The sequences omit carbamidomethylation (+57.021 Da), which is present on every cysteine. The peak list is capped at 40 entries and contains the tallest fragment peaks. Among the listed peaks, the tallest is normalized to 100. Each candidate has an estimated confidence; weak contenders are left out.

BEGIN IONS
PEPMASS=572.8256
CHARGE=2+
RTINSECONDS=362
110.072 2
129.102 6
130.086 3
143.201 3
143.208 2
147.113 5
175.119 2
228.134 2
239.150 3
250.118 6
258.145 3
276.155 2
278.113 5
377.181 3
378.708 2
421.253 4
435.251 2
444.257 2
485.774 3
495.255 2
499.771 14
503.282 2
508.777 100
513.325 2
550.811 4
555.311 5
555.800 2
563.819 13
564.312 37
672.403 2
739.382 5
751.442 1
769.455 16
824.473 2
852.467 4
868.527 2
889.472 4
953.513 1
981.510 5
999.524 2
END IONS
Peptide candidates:
#1 VRTRENLEK	near certain
Elemental formula: C47H85N17O16 | Precursor mass error: +0.5 ppm | Backbone bonds with an ion: 6 of 8 | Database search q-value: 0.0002
Fragment ions: y1 147.113, y2 276.155, y4 503.282, y7 889.472, b4 513.325, b6++ 378.708, b7++ 435.251, b8++ 499.771, y1-H2O 129.102, y1-NH3 130.086, y2-H2O 258.145, b2-NH3 239.150, b6-NH3 739.382, b7-NH3 852.467, b8-NH3 981.510, precursor-H2O++ 563.819, precursor-NH3++ 564.312

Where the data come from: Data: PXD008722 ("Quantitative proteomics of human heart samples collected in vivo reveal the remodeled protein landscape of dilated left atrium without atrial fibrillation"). The sample originates from Homo sapiens. Sample conditions: material: right atrium biopsy; clinical group: mitral valve regurgitation; fraction: 10. Enzymatic digestion was performed using trypsin. Spectra from Q Exactive, fragmentation method HCD.